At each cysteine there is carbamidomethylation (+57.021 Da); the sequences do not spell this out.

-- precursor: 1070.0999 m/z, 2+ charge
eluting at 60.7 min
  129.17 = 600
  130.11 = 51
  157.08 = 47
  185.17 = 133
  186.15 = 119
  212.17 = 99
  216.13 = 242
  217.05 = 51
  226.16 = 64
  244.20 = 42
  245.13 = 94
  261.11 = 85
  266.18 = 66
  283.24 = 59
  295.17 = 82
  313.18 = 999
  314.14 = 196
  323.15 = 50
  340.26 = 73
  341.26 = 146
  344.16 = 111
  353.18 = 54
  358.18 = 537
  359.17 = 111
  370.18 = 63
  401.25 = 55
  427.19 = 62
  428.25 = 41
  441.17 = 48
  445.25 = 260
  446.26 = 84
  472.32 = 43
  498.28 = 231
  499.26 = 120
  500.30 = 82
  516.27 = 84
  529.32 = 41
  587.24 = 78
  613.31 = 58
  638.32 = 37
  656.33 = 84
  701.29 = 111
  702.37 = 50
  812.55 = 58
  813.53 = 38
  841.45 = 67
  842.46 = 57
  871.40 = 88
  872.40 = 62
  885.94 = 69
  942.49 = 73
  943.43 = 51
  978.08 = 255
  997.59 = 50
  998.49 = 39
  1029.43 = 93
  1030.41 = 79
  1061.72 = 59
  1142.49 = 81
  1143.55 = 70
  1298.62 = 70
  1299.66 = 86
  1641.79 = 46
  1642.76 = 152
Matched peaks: 261.11: y2 +NK; 358.18: y3 +P; 445.25: y4 +S; 516.27: y5 +A; 587.24: y6 +A; 701.29: y7 +N; 871.40: y9 +GI; 942.49: y10 +A; 1029.43: y11 +S; 1142.49: y12 +L; 1298.62: y14 +GV; 1641.79: y17 +PFV; 283.24: b3 +GKP; 370.18: b4 +S; 498.28: b5 +K; 841.45: b8 +PFV; 997.59: b10 +GV; 129.17: y1-H2O; 244.20: y2-NH3; 340.26: y3-H2O; 427.19: y4-H2O; 266.18: b3-NH3; 353.18: b4-NH3; 359.17: y3 isotope; 446.26: y4 isotope; 702.37: y7 isotope; 872.40: y9 isotope; 943.43: y10 isotope; 998.49: b10 isotope; 1143.55: y12 isotope
Assignment: GKPSKPFVGVLSAGINAASPNK
Match confidence: firm, 99%
Modifications: none

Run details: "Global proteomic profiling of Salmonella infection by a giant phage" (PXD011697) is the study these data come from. Biological source: Salmonella phage SPN3US. Cleaved with trypsin. Which instrument? Orbitrap Fusion Lumos. The fragment scans are low resolution (about ±0.5 m/z).